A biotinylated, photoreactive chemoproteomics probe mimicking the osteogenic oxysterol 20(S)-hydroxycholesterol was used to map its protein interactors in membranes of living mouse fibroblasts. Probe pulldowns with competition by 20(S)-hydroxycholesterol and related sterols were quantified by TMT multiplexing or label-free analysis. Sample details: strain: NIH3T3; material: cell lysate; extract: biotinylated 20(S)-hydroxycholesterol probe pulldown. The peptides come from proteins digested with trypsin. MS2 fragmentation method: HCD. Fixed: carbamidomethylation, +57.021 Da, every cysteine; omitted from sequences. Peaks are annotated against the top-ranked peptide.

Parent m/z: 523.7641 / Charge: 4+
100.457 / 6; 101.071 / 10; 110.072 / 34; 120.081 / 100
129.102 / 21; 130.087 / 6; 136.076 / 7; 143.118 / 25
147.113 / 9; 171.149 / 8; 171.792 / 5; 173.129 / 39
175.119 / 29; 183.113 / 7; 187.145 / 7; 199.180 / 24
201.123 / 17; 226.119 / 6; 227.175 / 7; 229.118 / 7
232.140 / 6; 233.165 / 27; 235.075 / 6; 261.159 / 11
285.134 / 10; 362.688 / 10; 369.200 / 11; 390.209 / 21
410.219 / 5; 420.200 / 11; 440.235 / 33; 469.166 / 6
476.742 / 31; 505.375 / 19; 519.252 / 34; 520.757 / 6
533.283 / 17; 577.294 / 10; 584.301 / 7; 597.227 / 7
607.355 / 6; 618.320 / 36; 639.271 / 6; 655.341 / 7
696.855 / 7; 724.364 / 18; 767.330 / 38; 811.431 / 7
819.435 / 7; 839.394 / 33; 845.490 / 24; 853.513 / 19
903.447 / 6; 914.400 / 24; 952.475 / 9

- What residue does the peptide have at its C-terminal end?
  It is arginine (R).

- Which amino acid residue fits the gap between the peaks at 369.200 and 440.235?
  gap=71.035; residue=alanine (A); residue mass=71.037

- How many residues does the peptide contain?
  A total of 18 residues.

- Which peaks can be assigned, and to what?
  y1	175.119
y2	232.140
y3	369.200
y4	440.235
y5	577.294
y6	724.364
y6^2	362.688
y7	839.394
y7^2	420.200
y8	952.475
y8^2	476.742
y9^2	533.283
b6	639.271
b7	767.330
b8	914.400
b11-18^2	618.320
a2	143.118
int. LL-28	199.180
int. LD-28	201.123
int. LL	227.175
int. LD	229.118
int. FL-28	233.165
int. FL	261.159
int. FH	285.134
int. SHED	469.166
Imm-Q	101.071
Imm-H	110.072
Imm-F	120.081

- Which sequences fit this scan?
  {"AVSHEDQFLLLDFHAHGR": 0.99}

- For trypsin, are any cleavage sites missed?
  Missed sites: 0.